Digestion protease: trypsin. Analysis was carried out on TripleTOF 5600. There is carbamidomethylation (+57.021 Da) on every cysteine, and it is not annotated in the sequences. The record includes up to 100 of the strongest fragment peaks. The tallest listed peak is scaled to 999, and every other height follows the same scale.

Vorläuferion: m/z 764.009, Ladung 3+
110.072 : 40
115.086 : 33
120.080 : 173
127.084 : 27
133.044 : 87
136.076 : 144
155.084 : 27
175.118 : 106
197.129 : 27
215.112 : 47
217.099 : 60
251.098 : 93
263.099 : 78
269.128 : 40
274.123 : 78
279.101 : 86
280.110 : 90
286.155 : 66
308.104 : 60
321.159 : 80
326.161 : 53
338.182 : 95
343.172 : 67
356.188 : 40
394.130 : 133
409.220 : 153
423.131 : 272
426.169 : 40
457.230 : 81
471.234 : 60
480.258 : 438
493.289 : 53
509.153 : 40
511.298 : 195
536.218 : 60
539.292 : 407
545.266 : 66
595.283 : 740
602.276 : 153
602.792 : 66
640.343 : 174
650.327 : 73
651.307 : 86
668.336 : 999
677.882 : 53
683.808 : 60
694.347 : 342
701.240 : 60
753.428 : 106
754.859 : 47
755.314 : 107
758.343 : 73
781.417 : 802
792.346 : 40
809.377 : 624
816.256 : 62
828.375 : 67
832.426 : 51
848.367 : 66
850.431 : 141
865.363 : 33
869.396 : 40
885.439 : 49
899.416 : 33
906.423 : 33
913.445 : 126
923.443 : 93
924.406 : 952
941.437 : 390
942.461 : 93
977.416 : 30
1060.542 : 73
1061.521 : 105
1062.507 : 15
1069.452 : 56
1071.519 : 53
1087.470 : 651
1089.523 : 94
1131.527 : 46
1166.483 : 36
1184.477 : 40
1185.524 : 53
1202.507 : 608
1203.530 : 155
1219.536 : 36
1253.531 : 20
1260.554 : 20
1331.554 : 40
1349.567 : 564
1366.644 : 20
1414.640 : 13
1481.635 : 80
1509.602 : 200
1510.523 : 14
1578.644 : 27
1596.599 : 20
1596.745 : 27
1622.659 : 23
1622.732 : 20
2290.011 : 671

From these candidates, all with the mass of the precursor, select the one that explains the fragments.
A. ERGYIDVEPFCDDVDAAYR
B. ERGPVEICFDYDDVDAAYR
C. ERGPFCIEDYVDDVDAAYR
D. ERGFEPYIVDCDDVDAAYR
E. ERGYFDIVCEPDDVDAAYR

B - ERGPVEICFDYDDVDAAYR. b and y ions with a match: 13 for A, 26 for B, 13 for C, 13 for D and 13 for E.

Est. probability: 99%
Peak annotations:
120.080 Imm-F
133.044 Imm-C(cam)
136.076 Imm-Y
175.118 y1
197.129 int PV
269.128 b2-NH3
274.123 int IC
280.110 int CF-CO
286.155 b2
308.104 int CF
321.159 y2-NH3
326.161 b6-NH3 2+
338.182 y2
343.172 b3
409.220 y3
423.131 int CFD
426.169 int FDY
471.234 b8 2+
480.258 y4
509.153 int DYDD
511.298 a5
536.218 int ICFD
539.292 b5
595.283 y5
602.276 b10 2+
640.343 a6
650.327 b6-H2O
651.307 b6-NH3
668.336 b6
683.808 b11 2+
694.347 y6
753.428 a7
755.314 y12 2+
758.343 precursor-NH3 3+
781.417 b7
792.346 y7-NH3
809.377 y7
848.367 b14 2+
923.443 b8-H2O
924.406 y8
941.437 b8
1069.452 y9-H2O
1087.470 y9
1184.477 y10-H2O
1185.524 b10-H2O
1202.507 y10
1203.530 b10
1331.554 y11-H2O
1349.567 y11
1481.635 b12
1509.602 y12
1578.644 b13-H2O
1622.659 y13
2290.011 precursor